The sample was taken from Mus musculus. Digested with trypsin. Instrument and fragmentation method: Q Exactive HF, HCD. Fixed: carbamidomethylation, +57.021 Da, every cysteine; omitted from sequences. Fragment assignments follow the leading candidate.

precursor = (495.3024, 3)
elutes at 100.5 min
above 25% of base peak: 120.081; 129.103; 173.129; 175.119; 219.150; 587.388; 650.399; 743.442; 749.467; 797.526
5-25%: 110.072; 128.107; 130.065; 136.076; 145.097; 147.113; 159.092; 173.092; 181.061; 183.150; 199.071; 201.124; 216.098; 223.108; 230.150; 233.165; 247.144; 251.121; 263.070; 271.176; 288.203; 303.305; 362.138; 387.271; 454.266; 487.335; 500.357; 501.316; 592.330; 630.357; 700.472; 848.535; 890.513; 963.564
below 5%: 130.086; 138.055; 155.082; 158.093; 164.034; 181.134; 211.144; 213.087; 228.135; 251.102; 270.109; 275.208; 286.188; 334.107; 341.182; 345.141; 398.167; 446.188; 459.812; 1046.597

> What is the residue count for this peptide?
Residue count: 13.

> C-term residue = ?
Arginine (R).

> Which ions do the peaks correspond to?
587.39 y5, 797.53 y7, 175.12 y1, 216.10 b2, 387.27 y3, 700.47 y6, 288.20 y2, 271.18 y2-NH3, 199.07 b2-NH3, 500.36 y4, 158.09 y1-NH3, 446.19 b4, 345.14 b3

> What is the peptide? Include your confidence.
  SQETKIPISLVLR 99%
Apparently also in the isolation window: TVTAM(ox)DVVYALKR [z=3] - 201.12 b2, 487.34 y4, 650.40 y5, 749.47 y6, 848.54 y7, 963.56 y8